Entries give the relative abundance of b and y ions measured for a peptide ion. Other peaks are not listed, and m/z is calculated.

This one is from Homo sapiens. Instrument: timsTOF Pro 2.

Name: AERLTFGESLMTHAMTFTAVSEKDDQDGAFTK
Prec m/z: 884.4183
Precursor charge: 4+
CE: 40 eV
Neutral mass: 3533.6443
Product m/z	Intensity	label
248.160	64	y2
395.229	27	y3
523.287	49	y5
562.765	59	y10^2
668.832	43	b12^2
670.802	51	y12^2
720.336	37	y13^2
737.361	26	b13^2
755.855	4	y14^2
766.373	39	y7
772.880	36	b14^2
879.913	31	y16^2
881.400	51	y8
888.924	30	b16^2
904.452	27	b8
930.437	46	y17^2
991.484	8	b9
995.957	38	y18^2
996.427	35	y9
1012.982	34	b18^2
1031.475	100	y19^2
1048.501	33	b19^2
1098.035	32	b20^2
1124.522	28	y10
1141.551	34	b21^2
1150.529	43	y21^2
1206.072	49	b22^2
1253.564	19	y11
1336.657	25	b12
1340.596	19	y12

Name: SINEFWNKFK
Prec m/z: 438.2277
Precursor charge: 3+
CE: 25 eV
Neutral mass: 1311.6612
Product m/z	Intensity	label
422.276	59	y3
536.319	69	y4
556.780	100	y8^2
722.398	42	y5
869.467	41	y6
998.509	59	y7
1112.552	36	y8

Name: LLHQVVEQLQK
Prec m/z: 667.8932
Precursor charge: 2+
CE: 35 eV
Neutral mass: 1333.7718
Product m/z	Intensity	label
275.171	43	y2
364.234	48	b3
388.255	49	y3
492.293	28	b4
516.314	32	y4
591.361	67	b5
645.357	62	y5
690.430	47	b6
744.425	100	y6
819.472	42	b7
843.493	30	y7
947.531	35	b8
971.552	71	y8
1060.615	28	b9
1108.611	45	y9
1221.695	7	y10

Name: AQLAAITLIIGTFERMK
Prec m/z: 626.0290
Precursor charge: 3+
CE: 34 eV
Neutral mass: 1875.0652
Product m/z	Intensity	label
278.153	39	y2
313.187	60	b3
434.254	47	y3
547.805	48	y9^2
563.297	37	y4
568.345	28	b6
604.347	23	y10^2
654.871	32	y11^2
669.393	37	b7
710.365	37	y5
711.413	5	y12^2
746.931	53	y13^2
782.450	100	y14^2
782.477	36	b8
811.413	74	y6
838.992	66	y15^2
868.435	41	y7
895.561	34	b9
981.519	20	y8
1065.667	22	b11
1094.603	31	y9
1207.687	29	y10
1308.734	17	y11
1421.818	6	y12

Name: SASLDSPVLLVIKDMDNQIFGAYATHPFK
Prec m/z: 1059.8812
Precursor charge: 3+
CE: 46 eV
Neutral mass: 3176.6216
Product m/z	Intensity	label
432.224	89	y7^2
474.219	60	b5
528.293	53	y4
561.251	31	b6
629.341	69	y5
700.378	87	y6
870.457	100	b9
934.478	27	y8
963.996	100	b18^2
983.541	80	b10
991.500	53	y9
991.975	48	y17^2
1020.538	58	b19^2
1048.517	95	y18^2
1082.609	24	b11
1094.072	52	b20^2
1098.051	63	y19^2
1138.568	72	y10
1154.593	92	y20^2
1251.652	43	y11
1309.196	74	y23^2
1352.712	48	y24^2
1410.225	40	y25^2

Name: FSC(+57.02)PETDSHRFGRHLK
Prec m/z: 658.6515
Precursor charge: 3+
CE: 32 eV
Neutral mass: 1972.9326
Product m/z	Intensity	label
395.138	52	b3
569.323	70	y9^2
609.254	48	b10^2
741.882	83	y12^2
757.447	65	y6
790.408	100	y13^2
870.423	21	y14^2
913.939	67	y15^2
1217.500	34	b10

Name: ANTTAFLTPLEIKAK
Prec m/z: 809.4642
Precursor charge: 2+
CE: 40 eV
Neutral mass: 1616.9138
Product m/z	Intensity	label
287.135	32	b3
346.245	33	y3
388.183	42	b4
459.220	37	b5
459.329	58	y4
588.372	21	y5
606.288	47	b6
701.456	48	y6
719.372	43	b7
798.508	100	y7
820.420	30	b8
899.556	84	y8
1012.640	54	y9
1159.599	16	b11
1159.708	27	y10
1230.746	22	y11
1331.793	49	y12
1400.778	22	b13
1432.841	21	y13

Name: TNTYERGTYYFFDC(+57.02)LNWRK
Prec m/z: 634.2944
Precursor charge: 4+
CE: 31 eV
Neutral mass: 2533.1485
Product m/z	Intensity	label
303.214	27	y2
438.729	44	y6^2
489.293	29	y3
496.243	34	y7^2
543.746	32	b9^2
569.777	34	y8^2
603.336	100	y4
625.278	36	b10^2
643.311	37	y9^2
716.420	36	y5
724.843	40	y10^2
806.374	50	y11^2
822.374	15	b7
876.451	30	y6
885.409	28	y13^2
923.422	16	b8
991.478	37	y7
1086.485	34	b9
1109.512	25	y16^2
1138.546	26	y8
1249.548	27	b10
1285.615	11	y9

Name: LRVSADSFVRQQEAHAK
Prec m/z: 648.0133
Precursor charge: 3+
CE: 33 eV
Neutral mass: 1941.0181
Product m/z	Intensity	label
321.682	70	b6^2
426.246	43	y4
456.293	52	b4
527.330	41	b5
555.289	42	y5
642.357	95	b6
650.841	76	y11^2
729.389	41	b7
758.897	44	b13^2
787.390	42	y14^2
794.416	49	b14^2
811.406	11	y7
836.924	49	y15^2
862.945	100	b15^2
876.457	51	b8
898.464	49	b16^2
975.526	43	b9
1213.644	37	y10